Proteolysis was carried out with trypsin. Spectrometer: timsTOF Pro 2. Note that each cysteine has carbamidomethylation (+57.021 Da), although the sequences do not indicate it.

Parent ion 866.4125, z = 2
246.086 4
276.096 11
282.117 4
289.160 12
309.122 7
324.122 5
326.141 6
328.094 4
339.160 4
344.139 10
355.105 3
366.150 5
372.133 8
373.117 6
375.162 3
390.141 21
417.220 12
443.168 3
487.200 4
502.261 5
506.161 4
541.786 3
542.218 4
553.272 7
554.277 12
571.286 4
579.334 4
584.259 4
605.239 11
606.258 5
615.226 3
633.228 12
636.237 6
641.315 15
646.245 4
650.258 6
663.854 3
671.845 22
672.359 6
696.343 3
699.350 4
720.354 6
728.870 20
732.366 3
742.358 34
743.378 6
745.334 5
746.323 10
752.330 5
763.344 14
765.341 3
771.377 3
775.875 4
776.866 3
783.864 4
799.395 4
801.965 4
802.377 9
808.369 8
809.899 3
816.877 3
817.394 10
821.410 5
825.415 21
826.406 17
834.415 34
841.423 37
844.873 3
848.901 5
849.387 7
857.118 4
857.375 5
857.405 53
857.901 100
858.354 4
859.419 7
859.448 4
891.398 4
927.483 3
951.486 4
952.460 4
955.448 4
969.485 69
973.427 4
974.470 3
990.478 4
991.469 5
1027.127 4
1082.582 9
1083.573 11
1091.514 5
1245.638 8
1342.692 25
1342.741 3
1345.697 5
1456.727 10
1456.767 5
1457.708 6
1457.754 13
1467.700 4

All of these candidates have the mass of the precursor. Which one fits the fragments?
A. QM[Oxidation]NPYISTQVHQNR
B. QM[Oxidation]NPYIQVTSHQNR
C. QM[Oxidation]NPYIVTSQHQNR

B, namely QM[Oxidation]NPYIQVTSHQNR.

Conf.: 99%
Peak assignments: y2+ at 289.160 | y3+ at 417.220 | y4+ at 554.277 | y5+ at 641.315 | y6+ at 742.358 | y7+ at 841.423 | y8+ at 969.485 | y9+ at 1082.582 | y9++ at 541.786 | y10+ at 1245.638 | y11+ at 1342.692 | y11++ at 671.845 | y12+ at 1456.727 | y12++ at 728.870 | y13++ at 802.377 | b3+ at 390.141 | b4+ at 487.200 | b5+ at 650.258 | b6+ at 763.344 | b7+ at 891.398 | b8+ at 990.478 | b9+ at 1091.514 | y8-H2O+ at 951.486 | y8-NH3+ at 952.460 | y12-NH3++ at 720.354 | b3-H2O+ at 372.133 | b3-NH3+ at 373.117 | b5-NH3+ at 633.228 | b6-CH4SO+ at 699.350 | b6-H2O+ at 745.334 | b6-NH3+ at 746.323 | b8-NH3+ at 973.427 | prec-CH4SO++ at 834.415 | prec-H2O++ at 857.405 | prec-NH3++ at 857.901 | PYIQ internal at 502.261